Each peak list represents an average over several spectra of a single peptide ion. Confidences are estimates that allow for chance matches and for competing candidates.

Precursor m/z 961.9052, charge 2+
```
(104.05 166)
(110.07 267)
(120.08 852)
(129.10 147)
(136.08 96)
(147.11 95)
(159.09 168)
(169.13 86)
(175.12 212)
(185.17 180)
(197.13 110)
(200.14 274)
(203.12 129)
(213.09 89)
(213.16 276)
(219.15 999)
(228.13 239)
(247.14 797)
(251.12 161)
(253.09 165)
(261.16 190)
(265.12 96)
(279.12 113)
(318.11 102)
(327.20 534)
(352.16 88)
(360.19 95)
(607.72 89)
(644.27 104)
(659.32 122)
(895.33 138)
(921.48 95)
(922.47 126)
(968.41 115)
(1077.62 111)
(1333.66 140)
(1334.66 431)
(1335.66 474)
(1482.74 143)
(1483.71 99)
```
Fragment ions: y1 147.11, y2 261.16, y5 659.32, b2 247.14, y1-H2O 129.10, a2 219.15, immonium M 104.05, immonium F 120.08, immonium W 159.09
Candidates, best first:
#1 VFMADFEDSLAPDWNK with a potassium ion in place of a proton (+37.956 Da); the site is not settled [0.90]
Protein match: Malate synthase A (aceB, P08997) | Location: 113-128 | Taxon: Escherichia coli

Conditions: Organism of origin: Escherichia coli. Fragment ions were generated by HCD.